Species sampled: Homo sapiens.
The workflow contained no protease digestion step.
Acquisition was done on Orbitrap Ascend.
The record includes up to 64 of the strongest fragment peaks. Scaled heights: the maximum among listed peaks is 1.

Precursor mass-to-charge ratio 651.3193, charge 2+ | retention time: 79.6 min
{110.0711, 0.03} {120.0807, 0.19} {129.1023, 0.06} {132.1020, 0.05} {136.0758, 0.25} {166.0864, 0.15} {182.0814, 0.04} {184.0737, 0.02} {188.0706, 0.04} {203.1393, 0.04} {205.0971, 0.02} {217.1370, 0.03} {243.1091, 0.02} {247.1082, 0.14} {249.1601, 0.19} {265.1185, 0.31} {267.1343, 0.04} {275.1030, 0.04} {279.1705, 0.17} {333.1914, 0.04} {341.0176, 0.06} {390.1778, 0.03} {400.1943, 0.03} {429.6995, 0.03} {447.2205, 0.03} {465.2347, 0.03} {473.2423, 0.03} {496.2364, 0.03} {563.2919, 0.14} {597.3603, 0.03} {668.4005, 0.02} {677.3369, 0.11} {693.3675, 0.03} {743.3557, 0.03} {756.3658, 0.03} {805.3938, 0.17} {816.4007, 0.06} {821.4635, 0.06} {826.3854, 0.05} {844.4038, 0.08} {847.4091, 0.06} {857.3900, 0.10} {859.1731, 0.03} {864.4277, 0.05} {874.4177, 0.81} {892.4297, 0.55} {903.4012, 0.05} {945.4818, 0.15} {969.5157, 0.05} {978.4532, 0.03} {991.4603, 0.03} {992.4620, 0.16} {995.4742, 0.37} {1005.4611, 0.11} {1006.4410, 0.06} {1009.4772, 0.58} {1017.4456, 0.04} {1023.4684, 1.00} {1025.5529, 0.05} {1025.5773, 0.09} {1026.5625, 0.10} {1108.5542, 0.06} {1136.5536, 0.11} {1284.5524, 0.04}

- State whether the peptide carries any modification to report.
  No modification to report.

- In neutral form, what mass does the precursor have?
  The value is 1300.624 Da, the product of (m/z − 1.00728) and 2.

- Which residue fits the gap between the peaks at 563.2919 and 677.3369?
  Measured gap 114.0450 versus residue mass 114.0429: a match to asparagine (N).

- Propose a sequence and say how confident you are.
    RYSGVNQSMLF, probability 0.99

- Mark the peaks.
  1023.47 b9
874.42 b8-H2O
892.43 b8
995.47 a9
136.08 immonium Y
120.08 immonium F
279.17 y2
805.39 b7
166.09 y1
563.29 b5
677.34 b6
1005.46 b9-H2O
1136.55 b10
1108.55 a10
1006.44 b9-NH3
864.43 a8
390.18 b3-NH3
243.11 int. NQ

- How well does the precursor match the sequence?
  Against the calculated m/z of 651.3190, the error is +0.5 ppm.

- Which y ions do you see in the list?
  y1 and y2.